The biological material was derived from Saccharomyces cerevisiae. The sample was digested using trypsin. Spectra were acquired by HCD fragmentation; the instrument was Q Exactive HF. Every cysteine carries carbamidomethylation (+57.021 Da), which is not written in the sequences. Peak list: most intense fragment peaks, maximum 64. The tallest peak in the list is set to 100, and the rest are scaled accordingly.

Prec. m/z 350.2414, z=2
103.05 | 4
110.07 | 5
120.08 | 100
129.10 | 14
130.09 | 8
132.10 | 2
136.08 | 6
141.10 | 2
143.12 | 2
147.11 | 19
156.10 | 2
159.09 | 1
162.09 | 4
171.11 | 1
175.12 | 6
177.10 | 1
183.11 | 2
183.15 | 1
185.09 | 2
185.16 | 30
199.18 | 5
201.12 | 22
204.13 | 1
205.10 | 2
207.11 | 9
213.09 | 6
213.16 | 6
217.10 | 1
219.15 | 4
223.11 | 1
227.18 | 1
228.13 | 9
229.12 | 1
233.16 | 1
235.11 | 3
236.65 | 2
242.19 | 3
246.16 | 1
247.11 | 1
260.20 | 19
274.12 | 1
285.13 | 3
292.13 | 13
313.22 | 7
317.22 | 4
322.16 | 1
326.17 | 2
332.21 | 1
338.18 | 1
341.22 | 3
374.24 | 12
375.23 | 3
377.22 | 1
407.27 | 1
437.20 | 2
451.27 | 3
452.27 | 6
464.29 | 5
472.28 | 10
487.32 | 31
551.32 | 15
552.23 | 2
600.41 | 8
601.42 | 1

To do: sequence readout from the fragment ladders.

Precursor record: m/z 350.2414 | charge 2+ | neutral mass 698.468 Da.

y series (read from the C-terminus; start 19.018, water plus a proton):
y1 147.11: +128.09 = K
y2 260.20: +113.09 = L/I
y3 317.22: +57.02 = G
y4 374.24: +57.02 = G
y5 487.32: +113.08 = L/I
y6 600.41: +113.09 = L/I
From the last y ion up to MH+: 99.07 = V

VILGGLK is the matched peptide, and its calculated mass is 698.469 Da. Caveat: nothing in these steps tells L from I.

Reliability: 99%
Matched peaks:
| m/z | ion |
|---|---|
| 487.32 | y(5)+ |
| 185.16 | a(2)+ |
| 147.11 | y(1)+ |
| 260.20 | y(2)+ |
| 129.10 | y(1)-H2O+ |
| 374.24 | y(4)+ |
| 228.13 | internal-LGG |
| 130.09 | y(1)-NH3+ |
| 600.41 | y(6)+ |
| 213.16 | b(2)+ |
| 317.22 | y(3)+ |
| 341.22 | internal-ILGG |
| 242.19 | y(2)-H2O+ |